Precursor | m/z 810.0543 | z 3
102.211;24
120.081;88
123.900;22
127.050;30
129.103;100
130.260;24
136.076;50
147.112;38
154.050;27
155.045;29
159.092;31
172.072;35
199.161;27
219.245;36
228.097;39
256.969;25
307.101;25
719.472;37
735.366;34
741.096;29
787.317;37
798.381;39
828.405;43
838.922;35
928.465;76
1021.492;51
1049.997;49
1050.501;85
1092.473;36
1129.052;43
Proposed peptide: GNGTGGESIWGEKFDDENFIKK (prob. 0.90)
Mods: none
Elemental formula: C107H158N28O37
Calculated mass: 2427.1343 Da
Precursor error: +2.8 ppm
Backbone bonds with an ion: 7 of 21
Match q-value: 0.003
Source protein: Peptidyl-prolyl cis-trans isomerase (LOC112286378, A0A7I4FBW4)
Residues: 108-129
Order not fixed by the main ion series: G1-N2, G3-T4, G6-E7, S8-I9, G11-K21
Peak labels: 120.08 imm(F); 129.10 y(1)-18; 147.11 y(1); 155.05 b(2)-17; 159.09 imm(W); 172.07 b(2); 735.37 y(12)^2; 828.41 y(13)^2; 928.47 y(15)^2; 1021.49 y(17)^2; 1050.00 y(18)^2; 1050.50 y(18)^2 isotope; 1129.05 y(20)^2

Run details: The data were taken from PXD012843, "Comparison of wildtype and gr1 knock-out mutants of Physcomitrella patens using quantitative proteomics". Source species: Physcomitrium patens. The sample: material: protonema; treatment: high light; time: 1 h; mixed genotypes: wild type background (plastid roGFP2 sensor line) and gr1 knockout. The peptides come from proteins digested with trypsin. MS/MS on Q Exactive, fragmentation by HCD.